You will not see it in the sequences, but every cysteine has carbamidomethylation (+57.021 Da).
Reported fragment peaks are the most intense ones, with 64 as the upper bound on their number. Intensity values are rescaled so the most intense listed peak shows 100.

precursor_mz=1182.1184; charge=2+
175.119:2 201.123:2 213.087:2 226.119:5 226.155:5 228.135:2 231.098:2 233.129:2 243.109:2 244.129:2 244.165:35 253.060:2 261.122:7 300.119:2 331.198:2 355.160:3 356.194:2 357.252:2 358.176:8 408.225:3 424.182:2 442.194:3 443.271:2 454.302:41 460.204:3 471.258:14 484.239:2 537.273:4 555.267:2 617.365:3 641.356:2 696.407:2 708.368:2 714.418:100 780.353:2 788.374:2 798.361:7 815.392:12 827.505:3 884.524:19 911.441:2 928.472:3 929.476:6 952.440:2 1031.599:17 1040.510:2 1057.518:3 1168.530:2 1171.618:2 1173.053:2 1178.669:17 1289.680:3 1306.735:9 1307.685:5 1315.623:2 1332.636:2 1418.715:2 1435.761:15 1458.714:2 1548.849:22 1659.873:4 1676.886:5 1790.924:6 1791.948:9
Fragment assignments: y2+ +PK at 244.165; y3+ +L at 357.252; y4+ +P at 454.302; y5+ +Y at 617.365; y6+ +P at 714.418; y7+ +I at 827.505; y8+ +G at 884.524; y9+ +F at 1031.599; y10+ +F at 1178.669; y11+ +Q at 1306.735; y12+ +E at 1435.761; y13+ +L at 1548.849; y14+ +Q at 1676.886; b3+ +AAT at 244.129; b5+ +ES at 460.204; b8+ +LNQ at 815.392; b9+ +L at 928.472; b10+ +E at 1057.518; b12+ +QF at 1332.636; y2-H2O+ at 226.155; y11-NH3+ at 1289.680; y14-NH3+ at 1659.873; b3-H2O+ at 226.119; b4-H2O+ at 355.160; b5-H2O+ at 442.194; b8-NH3+ at 798.361; b9-NH3+ at 911.441; b12-NH3+ at 1315.623; internal SL at 201.123; internal TE-H2O at 213.087; internal LN at 228.135; internal TE at 231.098; internal PY-CO at 233.129; internal NQ at 243.109; internal PY at 261.122; internal LNQ at 356.194; internal PYP at 358.176; internal IPYP at 471.258
What it could be:
#1 AATESLNQLEQFFGIPYPLPK (prob. 99%)
Modified residues: none | Chemical formula: C111H167N25O32 | Monoisotopic mass: 2362.2209 Da | Matched intensity: 85% | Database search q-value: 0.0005 | Source protein: glutamyl aminopeptidase (NEMVEDRAFT_v1g207110, A7S5H5) | Location: 72-92 | Protein's organism: Nematostella vectensis | Residues the ladder does not order: A1-T3, E4-S5, L6-N7, P20-K21

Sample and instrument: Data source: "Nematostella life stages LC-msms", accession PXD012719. The sample was taken from Nematostella vectensis. Proteolysis was carried out with trypsin. The measurements were made on Q Exactive. Charge deconvolution was applied to those fragments whose charge was readable.